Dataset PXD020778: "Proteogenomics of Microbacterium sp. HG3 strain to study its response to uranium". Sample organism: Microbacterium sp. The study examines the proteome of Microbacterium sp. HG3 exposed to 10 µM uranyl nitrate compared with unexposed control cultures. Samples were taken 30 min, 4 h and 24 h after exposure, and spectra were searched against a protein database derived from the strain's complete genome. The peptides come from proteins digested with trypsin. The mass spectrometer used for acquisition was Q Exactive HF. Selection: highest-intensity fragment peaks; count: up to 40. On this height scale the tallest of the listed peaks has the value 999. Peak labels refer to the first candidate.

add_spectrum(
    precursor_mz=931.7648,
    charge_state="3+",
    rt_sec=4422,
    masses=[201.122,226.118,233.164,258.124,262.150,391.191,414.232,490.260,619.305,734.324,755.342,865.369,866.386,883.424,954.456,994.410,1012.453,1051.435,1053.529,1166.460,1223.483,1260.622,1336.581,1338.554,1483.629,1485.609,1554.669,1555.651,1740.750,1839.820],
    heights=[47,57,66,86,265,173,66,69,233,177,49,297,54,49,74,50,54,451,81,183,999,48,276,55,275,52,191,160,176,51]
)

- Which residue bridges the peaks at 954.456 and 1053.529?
  The difference is 99.073, which corresponds to valine (V), residue mass 99.068.

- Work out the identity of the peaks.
  262.150 y2+
391.191 y3+
490.260 y4+
619.305 y5+
734.324 y6+
865.369 y7+
994.410 y8+
1051.435 y9+
1166.460 y10+
1223.483 y11+
1483.629 y13+
1554.669 y14+
1740.750 y15+
1839.820 y16+
414.232 b4+
954.456 b9+
1053.529 b10+
258.124 internal WA

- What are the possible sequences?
  GIKDTSQSHVWAFLGDGEMDEVESR
Reliability: very strong, 99%

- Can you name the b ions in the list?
  b4, b9 and b10.